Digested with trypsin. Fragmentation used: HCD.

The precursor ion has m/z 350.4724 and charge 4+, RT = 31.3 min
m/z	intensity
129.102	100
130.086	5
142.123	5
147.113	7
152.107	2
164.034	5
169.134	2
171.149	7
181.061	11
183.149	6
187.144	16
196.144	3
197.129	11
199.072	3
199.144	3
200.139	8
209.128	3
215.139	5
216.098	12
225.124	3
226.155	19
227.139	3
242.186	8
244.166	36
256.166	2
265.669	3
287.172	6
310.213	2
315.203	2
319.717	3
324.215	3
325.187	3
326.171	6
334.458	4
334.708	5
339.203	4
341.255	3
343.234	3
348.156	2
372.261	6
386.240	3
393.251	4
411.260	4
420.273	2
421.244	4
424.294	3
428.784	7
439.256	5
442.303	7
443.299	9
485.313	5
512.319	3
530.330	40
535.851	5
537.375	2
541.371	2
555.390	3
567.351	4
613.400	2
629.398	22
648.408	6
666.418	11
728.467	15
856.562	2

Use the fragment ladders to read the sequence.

The precursor m/z of 350.4724 at charge 4+ translates to a neutral mass of 1397.860 Da.

y fragments, read from the C-terminus, starting with one water and one proton (19.018):
y1 147.113: +128.095 = K
y2 244.166: +97.053 = P
y3 372.261: +128.095 = K
y4 443.299: +71.038 = A
y5 530.330: +87.031 = S
y6 629.398: +99.068 = V
y7 728.467: +99.069 = V
y8 856.562: +128.095 = K
MH+ - last y ion: 542.31 = unidentified residues

These steps get as far as (542.31 Da)KVVSAKPK, leaving the gaps open.

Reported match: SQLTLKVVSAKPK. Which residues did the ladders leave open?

The gap of 542.31 is SQLTL, calculated 542.306.
Peptide mass: 1397.861 Da (calculated).

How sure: 0.99
Peak annotations:
y1+ 147.113
y2+ 244.166
y3+ 372.261
y4+ 443.299
y5+ 530.330
y5++ 265.669
y6+ 629.398
y6++ 315.203
y7+ 728.467
y8+ 856.562
y8++ 428.784
y10++ 535.851
b2+ 216.098
y1-H2O+ 129.102
y1-NH3+ 130.086
y2-H2O+ 226.155
y2-NH3+ 227.139
y5-H2O+ 512.319
y8-NH3++ 420.273
b2-NH3+ 199.072
internal-SAK 287.172
internal-LKV 341.255
internal-TLK 343.234
internal-VSAK 386.240
internal-TLKV 442.303